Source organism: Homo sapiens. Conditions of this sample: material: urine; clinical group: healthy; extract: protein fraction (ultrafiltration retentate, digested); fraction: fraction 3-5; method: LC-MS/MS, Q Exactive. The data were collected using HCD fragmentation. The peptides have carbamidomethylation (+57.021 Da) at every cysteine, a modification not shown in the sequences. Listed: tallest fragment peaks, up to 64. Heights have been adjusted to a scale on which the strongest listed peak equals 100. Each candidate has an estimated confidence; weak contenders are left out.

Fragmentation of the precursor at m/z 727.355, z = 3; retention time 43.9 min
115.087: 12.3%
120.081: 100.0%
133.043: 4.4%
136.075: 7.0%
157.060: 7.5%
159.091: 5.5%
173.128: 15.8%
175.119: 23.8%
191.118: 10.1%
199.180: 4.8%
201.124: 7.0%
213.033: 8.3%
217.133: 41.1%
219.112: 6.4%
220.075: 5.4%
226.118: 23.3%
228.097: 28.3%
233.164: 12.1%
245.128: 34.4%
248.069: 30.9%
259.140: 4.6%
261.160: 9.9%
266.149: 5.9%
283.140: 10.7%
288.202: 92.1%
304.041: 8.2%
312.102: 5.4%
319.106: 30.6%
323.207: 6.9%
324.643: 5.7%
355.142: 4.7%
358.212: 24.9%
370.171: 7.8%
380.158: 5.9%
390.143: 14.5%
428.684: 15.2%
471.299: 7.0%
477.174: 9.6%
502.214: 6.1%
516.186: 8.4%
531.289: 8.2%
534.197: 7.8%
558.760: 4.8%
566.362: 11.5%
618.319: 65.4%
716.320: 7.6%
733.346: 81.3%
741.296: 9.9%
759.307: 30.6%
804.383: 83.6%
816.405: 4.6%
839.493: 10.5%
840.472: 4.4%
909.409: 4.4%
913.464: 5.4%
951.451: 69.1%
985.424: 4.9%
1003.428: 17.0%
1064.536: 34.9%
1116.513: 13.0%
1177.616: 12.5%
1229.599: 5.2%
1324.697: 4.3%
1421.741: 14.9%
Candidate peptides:
1. SCAASGPQPFLLFAN[+0.9840]SQDIR	high, 99%
Mods: deamidation on N15; Molecular formula: C95H146N26O31S; Calculated mass: 2179.0368 Da; Matched intensity: 83%
What each peak is: 120.081 is imm. F, 288.202 is y2, 804.383 is y7, 733.346 is y6, 951.451 is y8, 618.319 is y5, 217.133 is int PF-CO, 1064.536 is y9, 245.128 is int PF, 248.069 is b2, 319.106 is b3, 759.307 is b8, 358.212 is int PFL, 175.119 is y1, 226.118 is int PQ, 1003.428 is b10, 1421.741 is y12, 390.143 is b4, 1116.513 is b11, 1177.616 is y10, 233.164 is int FL-CO, 283.140 is int GPQ, 191.118 is int FA-CO, 741.296 is b8-H2O, 261.160 is int FL, 477.174 is b5, 516.186 is b6-H2O, 531.289 is y4, 370.171 is int SGPQ, 534.197 is b6, 716.320 is y6-NH3, 471.299 is int PFLL, 219.112 is int FA, 266.149 is y4++, 220.075 is a2, 1229.599 is b12, 985.424 is b10-H2O, 133.043 is imm. C(cam), 1324.697 is y11